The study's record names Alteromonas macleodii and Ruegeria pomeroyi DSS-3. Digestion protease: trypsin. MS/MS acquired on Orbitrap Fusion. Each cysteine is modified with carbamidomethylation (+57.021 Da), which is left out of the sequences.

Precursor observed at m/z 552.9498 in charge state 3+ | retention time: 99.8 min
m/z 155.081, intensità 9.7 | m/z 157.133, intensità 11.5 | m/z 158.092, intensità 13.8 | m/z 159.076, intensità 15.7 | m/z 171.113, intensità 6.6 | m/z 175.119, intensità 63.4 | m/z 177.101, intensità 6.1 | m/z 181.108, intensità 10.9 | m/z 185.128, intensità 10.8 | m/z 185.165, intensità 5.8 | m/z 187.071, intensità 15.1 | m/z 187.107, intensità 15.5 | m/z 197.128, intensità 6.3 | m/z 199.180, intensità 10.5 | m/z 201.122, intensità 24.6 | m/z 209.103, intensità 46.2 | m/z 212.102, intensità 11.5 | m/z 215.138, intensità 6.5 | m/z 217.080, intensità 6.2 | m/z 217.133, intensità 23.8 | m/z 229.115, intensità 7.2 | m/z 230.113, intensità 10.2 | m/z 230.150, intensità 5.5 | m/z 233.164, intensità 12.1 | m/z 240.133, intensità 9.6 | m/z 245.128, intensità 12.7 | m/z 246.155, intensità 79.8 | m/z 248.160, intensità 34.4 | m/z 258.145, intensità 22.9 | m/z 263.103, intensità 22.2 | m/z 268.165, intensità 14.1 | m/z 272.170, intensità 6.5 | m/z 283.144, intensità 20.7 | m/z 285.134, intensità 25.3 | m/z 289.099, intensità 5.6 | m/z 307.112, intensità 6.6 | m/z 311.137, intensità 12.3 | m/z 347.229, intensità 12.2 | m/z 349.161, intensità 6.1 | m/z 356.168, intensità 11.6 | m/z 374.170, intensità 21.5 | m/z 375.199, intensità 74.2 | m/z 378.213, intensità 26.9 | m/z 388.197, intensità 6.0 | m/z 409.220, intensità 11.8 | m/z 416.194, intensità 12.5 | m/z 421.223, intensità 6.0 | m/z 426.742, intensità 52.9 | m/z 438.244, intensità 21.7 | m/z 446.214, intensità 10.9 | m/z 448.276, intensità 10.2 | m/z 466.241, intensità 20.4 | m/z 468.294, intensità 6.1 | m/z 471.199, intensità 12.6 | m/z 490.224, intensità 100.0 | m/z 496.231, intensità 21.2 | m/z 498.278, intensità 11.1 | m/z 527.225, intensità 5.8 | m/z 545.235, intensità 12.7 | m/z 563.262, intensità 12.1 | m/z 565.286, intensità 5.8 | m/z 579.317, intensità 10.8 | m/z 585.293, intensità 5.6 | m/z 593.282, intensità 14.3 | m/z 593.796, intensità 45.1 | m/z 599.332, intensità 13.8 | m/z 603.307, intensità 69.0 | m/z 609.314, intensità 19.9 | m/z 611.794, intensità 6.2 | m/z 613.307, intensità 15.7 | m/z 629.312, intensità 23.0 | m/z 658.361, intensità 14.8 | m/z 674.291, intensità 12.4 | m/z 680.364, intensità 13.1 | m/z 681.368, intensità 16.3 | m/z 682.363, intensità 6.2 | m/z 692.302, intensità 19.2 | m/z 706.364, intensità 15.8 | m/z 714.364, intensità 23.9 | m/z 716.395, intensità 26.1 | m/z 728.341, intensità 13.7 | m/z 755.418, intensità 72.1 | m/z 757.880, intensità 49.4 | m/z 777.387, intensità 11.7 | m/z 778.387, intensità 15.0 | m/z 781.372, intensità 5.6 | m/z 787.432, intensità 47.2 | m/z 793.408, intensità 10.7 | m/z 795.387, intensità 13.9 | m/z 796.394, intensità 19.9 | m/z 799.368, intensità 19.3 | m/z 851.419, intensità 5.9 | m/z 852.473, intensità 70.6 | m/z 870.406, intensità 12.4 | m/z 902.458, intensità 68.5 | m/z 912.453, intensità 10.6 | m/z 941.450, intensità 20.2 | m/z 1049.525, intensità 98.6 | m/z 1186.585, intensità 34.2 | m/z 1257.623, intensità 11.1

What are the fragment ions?
175.12 = y1, 246.16 = y2, 375.20 = y3, 490.22 = y4, 603.31 = y5, 716.40 = y6, 787.43 = y7, 902.46 = y8, 1049.53 = y9, 1186.59 = y10, 593.80 = y10++, 1257.62 = y11, 629.31 = y11++, 714.36 = y13++, 757.88 = y14++, 793.41 = y15++, 230.11 = b3, 870.41 = b9, 941.45 = b10, 158.09 = y1-NH3, 585.29 = y5-H2O, 212.10 = b3-H2O, 157.13 = int IA-CO, 159.08 = int AS, 171.11 = int GI, 181.11 = int AH-CO, 185.13 = int IA, 187.07 = int DA, 209.10 = int AH, 240.13 = int SGI-H2O, 258.15 = int SGI, 263.10 = int FD, 285.13 = int HF, 356.17 = int AHF, 471.20 = int AHFD

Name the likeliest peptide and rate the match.
AASGIAHFDALIDEAR
How sure: 99%
Likely co-fragmented peptide: FGGGPFEIPPGGHFIK [z=3] - 416.19 = b5, 563.26 = b6, 692.30 = b7, 755.42 = y7, 852.47 = y8